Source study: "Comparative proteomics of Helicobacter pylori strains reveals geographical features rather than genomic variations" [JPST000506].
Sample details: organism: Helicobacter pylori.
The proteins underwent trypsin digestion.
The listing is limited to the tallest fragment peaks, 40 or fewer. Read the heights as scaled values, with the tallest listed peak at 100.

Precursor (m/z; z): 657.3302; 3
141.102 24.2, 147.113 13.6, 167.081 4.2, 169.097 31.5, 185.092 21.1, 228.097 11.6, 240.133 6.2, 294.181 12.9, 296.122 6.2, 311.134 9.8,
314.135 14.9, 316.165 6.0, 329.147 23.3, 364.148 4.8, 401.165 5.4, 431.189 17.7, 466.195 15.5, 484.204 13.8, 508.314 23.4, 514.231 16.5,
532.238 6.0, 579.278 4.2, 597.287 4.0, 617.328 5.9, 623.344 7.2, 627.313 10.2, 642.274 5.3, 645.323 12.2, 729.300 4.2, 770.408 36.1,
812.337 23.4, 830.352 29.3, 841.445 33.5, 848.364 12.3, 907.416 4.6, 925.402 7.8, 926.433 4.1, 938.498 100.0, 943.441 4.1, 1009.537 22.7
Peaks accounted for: y1 +K (147.11), y2 +F (294.18), y4 +TL (508.31), y5 +D (623.34), y6 +F (770.41), y7 +A (841.45), y8 +P (938.50), y9 +A (1009.54), b9 (848.36), b3-18 (228.10), b4-18 (329.15), b7-18 (642.27), b8-18 (729.30), b9-18 (830.35), b10-18 (943.44), internal-AP-28 (141.10), internal-PS-18 (167.08), internal-AP (169.10), internal-PS (185.09), internal-APA (240.13), internal-PSE-18 (296.12), internal-PSE (314.14), internal-PAF (316.17), internal-FDT (364.15), internal-PSES (401.17), internal-PAFD (431.19), internal-PAFDT (532.24), internal-PAFDTL (645.32)
Best hit: SGTTPSESTIAPAFDTLFK
Confidence: near certain, 99%
Modified residues: none; Chemical formula: C88H136N20O31; Calculated mass: 1968.9680 Da; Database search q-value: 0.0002; Protein match: Ribonuclease J (rnj, P56185); Residues: 336-354; Species: Helicobacter pylori; Neutral mass: 1968.969 Da; Order not shown by the fragments: S1-T9, T16-L17